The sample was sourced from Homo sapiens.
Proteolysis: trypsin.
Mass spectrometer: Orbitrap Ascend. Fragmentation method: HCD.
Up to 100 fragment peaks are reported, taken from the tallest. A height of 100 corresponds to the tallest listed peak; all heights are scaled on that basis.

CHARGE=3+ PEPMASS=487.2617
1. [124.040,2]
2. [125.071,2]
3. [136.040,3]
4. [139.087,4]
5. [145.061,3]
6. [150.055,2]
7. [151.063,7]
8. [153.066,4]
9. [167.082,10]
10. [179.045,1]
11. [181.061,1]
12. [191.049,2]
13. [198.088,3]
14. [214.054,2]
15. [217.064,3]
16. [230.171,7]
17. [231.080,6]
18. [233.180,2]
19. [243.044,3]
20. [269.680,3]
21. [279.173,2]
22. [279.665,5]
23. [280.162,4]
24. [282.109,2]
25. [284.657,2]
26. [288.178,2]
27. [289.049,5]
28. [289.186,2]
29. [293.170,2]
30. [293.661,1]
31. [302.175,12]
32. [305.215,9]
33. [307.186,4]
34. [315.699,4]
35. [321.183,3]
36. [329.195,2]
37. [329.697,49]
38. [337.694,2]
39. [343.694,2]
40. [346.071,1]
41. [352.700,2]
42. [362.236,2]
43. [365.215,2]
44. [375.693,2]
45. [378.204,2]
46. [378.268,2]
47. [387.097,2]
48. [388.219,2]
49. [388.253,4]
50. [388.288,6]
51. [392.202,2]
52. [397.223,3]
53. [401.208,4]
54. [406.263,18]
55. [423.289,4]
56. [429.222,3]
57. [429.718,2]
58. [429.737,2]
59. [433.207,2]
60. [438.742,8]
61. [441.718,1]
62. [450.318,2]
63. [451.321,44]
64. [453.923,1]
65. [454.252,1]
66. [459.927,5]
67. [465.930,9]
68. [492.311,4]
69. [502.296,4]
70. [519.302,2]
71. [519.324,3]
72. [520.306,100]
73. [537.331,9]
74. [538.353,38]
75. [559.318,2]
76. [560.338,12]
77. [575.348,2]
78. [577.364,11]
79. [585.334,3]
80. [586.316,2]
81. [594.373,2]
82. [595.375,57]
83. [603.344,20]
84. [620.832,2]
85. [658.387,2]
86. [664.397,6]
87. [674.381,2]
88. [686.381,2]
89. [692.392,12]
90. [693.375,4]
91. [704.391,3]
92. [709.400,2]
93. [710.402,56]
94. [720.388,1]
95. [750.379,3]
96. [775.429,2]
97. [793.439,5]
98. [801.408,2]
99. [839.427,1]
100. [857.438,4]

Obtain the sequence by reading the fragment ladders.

For precursor m/z 487.2617 and charge 3+: neutral mass 1458.763 Da.

Take water plus a proton (19.018) as the start and read the y series from the C-terminus:
y1 451.321: +432.303 = K(+304.21)
y2 538.353: +87.032 = S
y3 595.375: +57.022 = G
y4 710.402: +115.027 = D
From the final y ion to the whole peptide (MH+): 749.37 = an unread stretch

b series, N-terminal residue first, counted from a proton (1.007):
b1 362.236: +361.229 = G with the terminal +304.21
b ion 750.379: +388.143 = an unread stretch

Result: [+304.2071]-G<388.143>DGSK[+304.2071], incomplete where a mass is shown.

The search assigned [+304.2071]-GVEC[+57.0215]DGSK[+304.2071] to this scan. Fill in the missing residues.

388.143 Da is VEC[+57.0215], whose residues add up to 388.142.
Its calculated mass is 1458.763 Da, and the precursor gives 1458.763.

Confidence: probable
Peak assignments: 451.321 y1, 538.353 y2, 269.680 y2++, 595.375 y3, 710.402 y4, 362.236 b1, 750.379 b4, 577.364 y3-H2O, 289.186 y3-H2O++, 692.392 y4-H2O, 693.375 y4-NH3, 305.215 tag ion